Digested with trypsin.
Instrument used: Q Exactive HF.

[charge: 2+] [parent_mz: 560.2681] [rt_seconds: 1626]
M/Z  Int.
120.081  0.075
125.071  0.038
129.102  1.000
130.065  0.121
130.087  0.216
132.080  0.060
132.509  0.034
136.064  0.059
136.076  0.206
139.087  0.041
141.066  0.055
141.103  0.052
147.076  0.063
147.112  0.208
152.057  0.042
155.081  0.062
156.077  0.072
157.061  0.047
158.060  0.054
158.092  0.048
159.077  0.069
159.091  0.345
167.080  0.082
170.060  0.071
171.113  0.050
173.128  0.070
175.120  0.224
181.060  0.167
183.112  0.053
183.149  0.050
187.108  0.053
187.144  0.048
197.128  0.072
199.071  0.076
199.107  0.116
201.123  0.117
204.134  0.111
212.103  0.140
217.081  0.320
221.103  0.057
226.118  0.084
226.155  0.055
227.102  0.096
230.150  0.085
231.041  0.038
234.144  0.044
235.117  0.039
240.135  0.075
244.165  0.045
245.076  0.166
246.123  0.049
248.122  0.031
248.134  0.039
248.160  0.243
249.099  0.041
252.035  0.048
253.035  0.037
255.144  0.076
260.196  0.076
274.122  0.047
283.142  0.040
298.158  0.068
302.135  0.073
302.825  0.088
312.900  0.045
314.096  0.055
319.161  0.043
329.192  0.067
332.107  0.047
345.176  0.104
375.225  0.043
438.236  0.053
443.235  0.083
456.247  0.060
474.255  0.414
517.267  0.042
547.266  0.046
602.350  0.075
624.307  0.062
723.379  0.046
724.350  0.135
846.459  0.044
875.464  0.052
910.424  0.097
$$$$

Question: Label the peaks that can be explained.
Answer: 129.10 y1-H2O, 130.09 y1-NH3, 147.11 y1, 159.09 W immonium, 217.08 a2, 230.15 y2-H2O, 245.08 b2, 248.16 y2, 314.10 b3-H2O, 332.11 b3, 438.24 y7++, 456.25 y4-H2O, 474.26 y4, 602.35 y5, 875.46 y7

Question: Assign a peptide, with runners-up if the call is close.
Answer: DESWKPETK
Confidence in the match: very high, 99%
Competing matches: none

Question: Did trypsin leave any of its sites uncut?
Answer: It has none.